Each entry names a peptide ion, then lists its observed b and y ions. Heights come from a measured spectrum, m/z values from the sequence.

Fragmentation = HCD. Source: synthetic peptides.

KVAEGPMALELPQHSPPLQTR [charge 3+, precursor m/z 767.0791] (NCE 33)
175.119=130(y1)  228.171=70(b2)  243.140=70(b5^2+)  276.167=40(y2)
299.208=40(b3)  356.211=70(y6^2+)  404.225=40(y3)  428.250=40(b4)
468.257=110(y8^2+)  580.812=190(y10^2+)  614.362=110(y5)  637.354=90(y11^2+)
711.415=999(y6)  713.365=60(b7)  751.395=30(b14^2+)  784.402=110(b8)
793.936=30(y14^2+)  794.911=30(b15^2+)  798.447=609(y7)  859.456=30(y15^2+)
897.486=70(b9)  907.983=30(y16^2+)  935.506=300(y8)  936.493=180(y17^2+)
1026.529=160(b10)  1036.533=110(y19^2+)  1063.564=110(y9)  1139.613=150(b11)
1160.617=569(y10)  1273.701=100(y11)  1364.724=70(b13)  1402.744=80(y12)
1515.828=40(y13)  1586.865=40(y14)

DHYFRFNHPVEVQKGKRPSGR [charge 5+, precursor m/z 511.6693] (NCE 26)
175.119=23(y1)  253.093=340(b2)  371.560=204(y10^3+)  379.225=227(y7^2+)
414.574=45(y11^3+)  416.156=91(b3)  416.225=23(y4)  438.544=136(b10^3+)
443.272=272(y8^2+)  479.948=999(y13^3+)  481.558=182(b11^3+)  507.302=295(y9^2+)
525.634=45(y14^3+)  556.836=159(y10^2+)  559.252=363(b8^2+)  621.357=568(y11^2+)
657.312=45(b10^2+)  670.891=68(y12^2+)  719.418=45(y13^2+)  721.834=182(b11^2+)
771.368=45(b12^2+)  835.397=23(b13^2+)  866.394=45(b6)  980.437=45(b7)

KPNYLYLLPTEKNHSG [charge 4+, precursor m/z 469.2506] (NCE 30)
226.155=70(b2)  300.130=40(y3)  340.198=60(b3)  414.173=40(y4)
435.209=999(y8^2+)  491.751=320(y9^2+)  503.261=579(b4)  542.268=50(y5)
548.293=110(y10^2+)  616.345=440(b5)  629.825=150(y11^2+)  671.311=50(y6)
772.358=110(y7)  779.409=130(b6)  869.411=440(y8)  892.493=70(b7)
982.495=60(y9)

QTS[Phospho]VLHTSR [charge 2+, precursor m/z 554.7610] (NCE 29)
175.119=140(y1)  230.114=80(b2)  250.632=70(y4^2+)  262.151=170(y2)
307.174=90(y5^2+)  356.709=60(y6^2+)  363.199=490(y3)  397.112=10(b3)
440.208=50(y7^2+)  490.732=20(y8^2+)  500.258=999(y4)  613.342=729(y5)
712.410=240(y6)  879.408=100(y7)  980.456=30(y8)

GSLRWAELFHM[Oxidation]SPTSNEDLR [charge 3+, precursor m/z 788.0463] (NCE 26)
175.119=62(y1)  288.203=999(y2)  403.230=16(y3)  457.248=16(b8^2+)
466.228=47(y8^2+)  530.782=16(b9^2+)  583.261=16(y10^2+)  599.312=468(b10^2+)
600.325=94(b5)  651.791=281(y11^2+)  671.362=16(b6)  672.830=453(b11^2+)
716.346=390(b12^2+)  725.325=62(y12^2+)  733.348=62(y6)  781.867=94(y13^2+)
800.405=156(b7)  815.396=47(b14^2+)  834.395=47(y7)  913.489=140(b8)
931.448=453(y8)  1018.480=390(y9)  1037.968=687(b18^2+)  1060.557=390(b9)
1094.510=16(b19^2+)  1165.515=187(y10)  1197.616=62(b10)  1302.574=16(y11)

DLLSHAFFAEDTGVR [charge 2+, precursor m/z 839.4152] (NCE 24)
175.119=200(y1)  432.257=400(y4)  566.293=400(b5)  625.302=999(y11^2+)
637.330=400(b6)  668.818=999(y12^2+)  725.360=599(y13^2+)  747.363=200(y7)
781.902=200(y14^2+)  784.399=200(b7)  894.432=400(y8)  1041.500=999(y9)
1112.537=999(y10)  1246.574=200(b11)  1249.596=400(y11)  1336.628=200(y12)

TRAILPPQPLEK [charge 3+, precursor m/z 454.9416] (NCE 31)
147.113=100(y1)  243.650=30(y4^2+)  276.155=70(y2)  278.184=20(b5^2+)
326.711=130(b6^2+)  329.193=60(b3)  356.205=70(y6^2+)  389.239=30(y3)
404.732=310(y7^2+)  442.277=460(b4)  486.292=509(y4)  555.361=999(b5)
614.351=20(y5)  652.414=10(b6)  711.404=360(y6)  808.456=180(y7)
877.525=10(b8)

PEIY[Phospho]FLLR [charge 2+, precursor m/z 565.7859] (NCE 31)
175.119=280(y1)  227.103=629(b2)  288.203=140(y2)  340.187=90(b3)
401.287=90(y3)  452.738=60(y6^2+)  548.355=180(y4)  583.216=70(b4)
730.285=60(b5)  791.385=539(y5)  843.369=30(b6)  904.469=999(y6)
1033.512=200(y7)

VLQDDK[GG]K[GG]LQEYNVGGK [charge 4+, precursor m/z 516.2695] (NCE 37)
147.113=390(y1)  204.134=330(y2)  213.160=290(b2)  261.156=999(y3)
341.218=60(b3)  360.224=450(y4)  474.267=430(y5)  637.330=270(y6)
713.370=70(b10^2+)  766.373=230(y7)  894.432=160(y8)  1007.516=100(y9)

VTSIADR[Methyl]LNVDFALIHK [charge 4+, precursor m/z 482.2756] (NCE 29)
147.113=30(y1)  201.123=320(b2)  255.674=20(y4^2+)  284.172=250(y2)
291.192=20(y5^2+)  364.726=80(y6^2+)  397.256=100(y3)  422.240=30(y7^2+)
471.774=20(y8^2+)  492.777=20(b9^2+)  509.288=30(y13^3+)  510.340=170(y4)
546.982=50(y14^3+)  575.993=40(y15^3+)  581.377=170(y5)  599.825=20(b11^2+)
609.676=20(y16^3+)  670.396=70(y11^2+)  727.909=130(y12^2+)  728.445=210(y6)
763.428=999(y13^2+)  819.970=240(y14^2+)  843.472=130(y7)  863.486=80(y15^2+)
942.541=30(y8)  984.547=20(b9)  1198.643=20(b11)

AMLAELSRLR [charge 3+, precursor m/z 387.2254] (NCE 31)
175.119=220(y1)  203.085=80(b2)  288.203=40(y2)  322.714=70(y5^2+)
422.754=420(y7^2+)  479.296=999(y8^2+)  531.336=40(y4)  544.816=180(y9^2+)
644.420=20(y5)  773.463=20(y6)  844.500=20(y7)

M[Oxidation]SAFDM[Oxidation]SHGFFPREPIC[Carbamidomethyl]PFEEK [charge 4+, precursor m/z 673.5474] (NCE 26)
147.113=69(y1)  235.075=250(b2)  276.155=111(y2)  306.112=97(b3)
630.638=28(y15^3+)  649.319=139(y5)  659.649=28(y16^3+)  701.345=111(y11^2+)
708.661=153(y17^3+)  747.003=611(y18^3+)  774.879=55(y12^2+)  796.026=999(y19^3+)
819.705=860(y20^3+)  848.414=55(y13^2+)  848.716=500(y21^3+)  876.924=194(y14^2+)
945.454=69(y15^2+)  988.970=28(y16^2+)  1021.932=28(b17^2+)

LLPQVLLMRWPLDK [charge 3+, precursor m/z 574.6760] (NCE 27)
147.113=35(y1)  227.175=141(b2)  262.140=24(y2)  472.277=35(y4)
586.336=35(y9^2+)  635.871=117(y10^2+)  699.900=82(y11^2+)  748.426=999(y12^2+)
804.968=12(y13^2+)  945.497=24(y7)  1058.582=24(y8)  1171.666=24(y9)
1270.734=24(y10)